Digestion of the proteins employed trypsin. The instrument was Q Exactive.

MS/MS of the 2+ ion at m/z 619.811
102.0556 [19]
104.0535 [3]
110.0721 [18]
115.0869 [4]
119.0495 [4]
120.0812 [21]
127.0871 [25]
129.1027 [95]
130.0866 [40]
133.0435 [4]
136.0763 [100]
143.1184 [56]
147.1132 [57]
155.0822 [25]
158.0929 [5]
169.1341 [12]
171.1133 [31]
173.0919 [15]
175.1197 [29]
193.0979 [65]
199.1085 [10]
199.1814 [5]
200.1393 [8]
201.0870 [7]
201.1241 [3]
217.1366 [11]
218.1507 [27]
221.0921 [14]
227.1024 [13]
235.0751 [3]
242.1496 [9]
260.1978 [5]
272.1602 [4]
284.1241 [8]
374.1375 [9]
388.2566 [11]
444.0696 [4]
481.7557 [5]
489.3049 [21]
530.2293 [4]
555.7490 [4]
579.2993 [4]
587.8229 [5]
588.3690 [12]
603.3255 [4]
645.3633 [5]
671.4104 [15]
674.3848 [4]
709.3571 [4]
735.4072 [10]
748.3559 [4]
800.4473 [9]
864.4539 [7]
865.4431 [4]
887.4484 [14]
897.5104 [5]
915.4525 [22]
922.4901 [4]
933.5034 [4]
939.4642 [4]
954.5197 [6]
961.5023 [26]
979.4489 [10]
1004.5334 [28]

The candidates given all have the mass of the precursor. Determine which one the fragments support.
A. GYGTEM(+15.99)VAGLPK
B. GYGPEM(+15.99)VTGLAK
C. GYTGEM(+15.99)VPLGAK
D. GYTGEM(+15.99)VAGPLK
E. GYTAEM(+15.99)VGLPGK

The peptide is GYGPEM(+15.99)VTGLAK (B).

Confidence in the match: almost certain
Ion assignments: 147.11 -> y1; 218.15 -> y2; 388.26 -> y4; 489.30 -> y5; 588.37 -> y6; 735.41 -> y7; 864.45 -> y8; 961.50 -> y9; 221.09 -> b2; 129.10 -> y1-H2O; 130.09 -> y1-NH3; 200.14 -> y2-H2O; 201.12 -> y2-NH3; 671.41 -> y7-CH4SO; 897.51 -> y9-CH4SO; 193.10 -> a2; 242.15 -> internal-GLA; 272.16 -> internal-TGL; 284.12 -> internal-GPE; 374.14 -> internal-PEM(+15.99); 102.06 -> E immonium; 104.05 -> M immonium; 136.08 -> Y immonium